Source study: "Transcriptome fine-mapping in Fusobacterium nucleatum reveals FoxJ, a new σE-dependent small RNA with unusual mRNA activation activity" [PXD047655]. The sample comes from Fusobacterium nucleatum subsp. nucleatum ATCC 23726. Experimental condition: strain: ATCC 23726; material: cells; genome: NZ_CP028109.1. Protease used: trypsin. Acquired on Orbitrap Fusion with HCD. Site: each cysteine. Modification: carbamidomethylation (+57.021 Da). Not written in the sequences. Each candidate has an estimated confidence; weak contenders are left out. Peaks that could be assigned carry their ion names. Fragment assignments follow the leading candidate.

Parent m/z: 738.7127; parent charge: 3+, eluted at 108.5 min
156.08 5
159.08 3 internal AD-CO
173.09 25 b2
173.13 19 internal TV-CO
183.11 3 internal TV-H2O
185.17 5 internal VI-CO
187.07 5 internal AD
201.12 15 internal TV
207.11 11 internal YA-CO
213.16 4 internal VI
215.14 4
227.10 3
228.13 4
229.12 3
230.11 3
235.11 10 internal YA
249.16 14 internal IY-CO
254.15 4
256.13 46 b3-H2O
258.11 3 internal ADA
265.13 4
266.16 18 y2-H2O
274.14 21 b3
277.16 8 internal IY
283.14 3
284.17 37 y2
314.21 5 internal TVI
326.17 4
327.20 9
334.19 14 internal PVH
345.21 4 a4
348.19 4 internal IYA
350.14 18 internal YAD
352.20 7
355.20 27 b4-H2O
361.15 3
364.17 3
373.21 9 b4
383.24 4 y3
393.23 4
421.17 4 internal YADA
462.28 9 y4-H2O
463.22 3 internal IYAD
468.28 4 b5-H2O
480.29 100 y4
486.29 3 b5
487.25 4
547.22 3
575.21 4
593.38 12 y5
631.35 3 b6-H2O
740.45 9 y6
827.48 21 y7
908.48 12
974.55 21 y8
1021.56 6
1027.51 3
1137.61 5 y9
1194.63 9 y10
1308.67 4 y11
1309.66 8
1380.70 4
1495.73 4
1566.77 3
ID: TATVIYADANGYFSFIPVHK (confident, 99%)
PTMs: none; Molecular formula: C105H152N24O29; Calculated mass: 2213.1157 Da; Precursor error: +0.3 ppm; Matched intensity: 83%; Backbone bonds with an ion: 14 of 19; Protein: DUF4198 domain-containing protein (HMPREF0397_1623, D5REI8); Protein positions: 219-238; Order not shown by the fragments: T1-A2, Y6-A9, H19-K20